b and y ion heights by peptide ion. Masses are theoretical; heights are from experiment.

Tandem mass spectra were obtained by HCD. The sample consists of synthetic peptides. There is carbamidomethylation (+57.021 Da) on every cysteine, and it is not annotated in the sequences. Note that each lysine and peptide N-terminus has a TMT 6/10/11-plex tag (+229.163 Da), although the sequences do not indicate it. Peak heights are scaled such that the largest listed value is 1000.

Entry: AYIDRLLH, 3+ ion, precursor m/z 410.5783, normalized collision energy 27
156.077=570 y1
269.161=30 y2
269.677=160 y4^2
301.207=40 b1
382.245=10 y3
424.745=290 b5^2
464.271=190 b2
465.264=60 y7^2
481.287=280 b6^2
537.829=1000 b7^2
577.355=40 b3
653.373=60 y5
692.382=100 b4
766.457=20 y6
929.520=10 y7

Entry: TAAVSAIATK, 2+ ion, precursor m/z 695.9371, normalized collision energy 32
331.218=480 b1
376.276=580 y1
402.255=500 b2
473.292=1000 b3
477.323=490 y2
548.361=750 y3
572.361=770 b4
659.393=370 b5
661.445=390 y4
730.430=570 b6
732.482=290 y5
819.514=990 y6
843.514=560 b7
914.551=330 b8
918.582=500 y7
989.619=350 y8
1015.599=170 b9
1060.656=380 y9

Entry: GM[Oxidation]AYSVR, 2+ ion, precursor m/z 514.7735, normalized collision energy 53
175.119=1000 y1
274.187=210 y2
287.192=250 b1
361.219=90 y3
434.227=90 b2
505.264=70 b3
524.283=70 y4
595.320=220 y5

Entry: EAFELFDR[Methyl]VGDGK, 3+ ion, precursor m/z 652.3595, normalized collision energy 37
359.213=160 b1
376.276=110 y1
430.250=100 b2
433.297=1000 y2
437.769=410 y6^2
495.283=20 y7^2
548.324=90 y3
577.318=80 b3
605.346=340 y4
625.359=100 y9^2
626.332=110 b8^2
704.414=160 y5
706.361=240 b4
761.891=970 b11^2
763.414=70 y11^2
798.933=140 y12^2
819.445=160 b5
966.513=50 b6
1081.540=180 b7

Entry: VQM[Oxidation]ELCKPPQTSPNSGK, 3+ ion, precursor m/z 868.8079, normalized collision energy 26
329.239=250 b1
621.338=875 y10^2
682.378=1000 b7^2
730.904=125 b8^2
731.425=625 y5
799.967=250 y11^2
818.457=250 y6
843.460=375 b10^2
879.982=250 y12^2
893.983=250 b11^2
919.505=250 y7
936.524=250 y13^2
937.499=375 b12^2
1138.593=250 y16^2
1144.616=250 y9
1241.669=500 y10
1363.748=125 b7

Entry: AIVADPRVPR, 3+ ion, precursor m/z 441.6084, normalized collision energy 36
175.119=40 y1
264.174=20 y4^2
272.172=40 y2
301.207=120 b1
312.701=1000 y5^2
371.240=70 y3
414.291=120 b2
513.360=90 b3
584.397=50 b4
699.424=270 b5

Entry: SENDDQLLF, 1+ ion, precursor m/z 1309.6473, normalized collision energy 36
317.202=110 b1
446.245=150 b2
560.288=90 b3
675.315=360 b4
790.342=1000 b5
918.400=600 b6
1031.484=160 b7
1144.568=40 b8

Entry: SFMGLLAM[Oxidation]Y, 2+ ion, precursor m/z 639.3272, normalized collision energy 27
182.081=60 y1
329.117=480 y2
400.154=150 y3
464.271=30 b2
513.238=50 y4
595.311=60 b3
652.333=170 b4
765.417=950 b5
878.501=930 b6
949.538=1000 b7
1096.573=90 b8

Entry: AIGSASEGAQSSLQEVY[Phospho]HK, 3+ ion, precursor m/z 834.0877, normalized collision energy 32
257.171=80 y2^2
301.207=140 b1
376.276=490 y1
378.686=240 y3^2
414.291=120 b2
428.220=200 y4^2
471.313=50 b3
492.741=220 y5^2
513.335=380 y2
556.771=60 y6^2
558.345=50 b4
613.313=200 y7^2
629.382=140 b5
656.829=170 y8^2
700.345=180 y9^2
716.414=140 b6
756.364=540 y3
799.893=50 y11^2
828.403=1000 y12^2
845.457=280 b7
855.433=320 y4
902.478=200 b8
973.515=370 b9
984.475=120 y5
1062.994=60 b18^2
1101.574=230 b10
1112.534=60 y6
1188.606=150 b11
1225.618=70 y7
1275.638=130 b12
1312.650=40 y8
1388.722=110 b13
1399.682=50 y9
1516.781=70 b14

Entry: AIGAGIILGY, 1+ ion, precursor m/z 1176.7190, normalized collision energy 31
301.207=190 b1
352.187=10 y3
414.291=250 b2
471.313=160 b3
542.350=240 b4
599.371=610 b5
712.456=1000 b6
763.435=10 y8
825.540=850 b7
876.519=10 y9
938.624=420 b8
995.645=150 b9

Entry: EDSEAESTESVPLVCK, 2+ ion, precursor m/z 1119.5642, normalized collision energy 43
359.213=370 b1
376.276=390 y1
474.240=910 b2
536.306=750 y2
561.272=360 b3
635.375=500 y3
690.314=1000 b4
748.459=130 y4
761.352=530 b5
845.512=910 y5
890.394=760 b6
977.426=270 b7
1078.474=160 b8
1207.516=330 b9
1294.548=240 b10

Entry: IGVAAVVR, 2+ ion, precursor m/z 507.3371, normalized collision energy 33
175.119=1000 y1
258.169=20 y5^2
274.187=40 y2
343.254=340 b1
373.256=20 y3
400.276=90 b2
444.293=40 y4
499.344=140 b3
515.330=120 y5
570.381=180 b4
614.398=50 y6
641.418=450 b5
671.420=420 y7
740.487=470 b6
839.555=210 b7

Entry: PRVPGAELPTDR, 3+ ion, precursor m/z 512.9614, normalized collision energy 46
175.119=1000 y1
242.166=300 b2^2
244.627=60 y4^2
290.146=60 y2
291.700=20 b3^2
340.226=10 b4^2
368.737=50 b5^2
391.194=90 y3
404.256=100 b6^2
468.777=420 b7^2
483.324=60 b2
488.246=410 y4
525.319=70 b8^2
582.393=20 b3
601.330=170 y5
730.373=40 y6
736.467=40 b5
801.410=40 y7
807.504=70 b6
858.432=90 y8
936.546=210 b7
955.484=190 y9
1049.630=10 b8
1054.553=30 y10